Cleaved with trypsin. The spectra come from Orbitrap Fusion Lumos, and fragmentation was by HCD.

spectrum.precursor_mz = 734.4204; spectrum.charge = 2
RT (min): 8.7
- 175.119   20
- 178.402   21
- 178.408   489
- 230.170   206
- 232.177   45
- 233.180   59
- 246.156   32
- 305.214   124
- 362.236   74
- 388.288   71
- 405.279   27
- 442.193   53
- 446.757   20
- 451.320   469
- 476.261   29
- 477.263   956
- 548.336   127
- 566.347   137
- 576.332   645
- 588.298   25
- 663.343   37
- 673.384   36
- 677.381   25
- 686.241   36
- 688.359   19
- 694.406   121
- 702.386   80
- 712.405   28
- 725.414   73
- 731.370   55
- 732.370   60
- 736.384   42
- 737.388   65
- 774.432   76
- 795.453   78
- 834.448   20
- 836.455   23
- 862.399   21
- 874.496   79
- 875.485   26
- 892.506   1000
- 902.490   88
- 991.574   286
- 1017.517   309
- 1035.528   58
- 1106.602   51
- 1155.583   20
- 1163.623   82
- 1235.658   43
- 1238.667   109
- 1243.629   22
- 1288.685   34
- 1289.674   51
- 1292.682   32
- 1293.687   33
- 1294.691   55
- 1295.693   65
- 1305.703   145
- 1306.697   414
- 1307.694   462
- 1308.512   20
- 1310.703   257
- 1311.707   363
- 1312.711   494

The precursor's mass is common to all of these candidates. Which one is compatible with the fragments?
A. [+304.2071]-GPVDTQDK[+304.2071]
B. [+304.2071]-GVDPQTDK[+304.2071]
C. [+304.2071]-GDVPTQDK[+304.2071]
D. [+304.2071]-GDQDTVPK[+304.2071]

C: [+304.2071]-GDVPTQDK[+304.2071]. Matched b and y ions: 10 for A, 11 for B, 15 for C and 6 for D.

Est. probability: 0.99
Fragment ions: whole tag = 305.21 | b_1 = 362.24 | internal PTQD = 442.19 | y_5^2 = 446.76 | y_1 = 451.32 | b_2 = 477.26 | a_3 = 548.34 | y_2 = 566.35 | b_3 = 576.33 | b_4 = 673.38 | y_3-NH3 = 677.38 | y_3 = 694.41 | precursor-H2O^2 = 725.41 | b_5 = 774.43 | y_4 = 795.45 | y_5-H2O = 874.50 | y_5-NH3 = 875.49 | y_5 = 892.51 | b_6 = 902.49 | y_6 = 991.57 | b_7 = 1017.52 | y_7 = 1106.60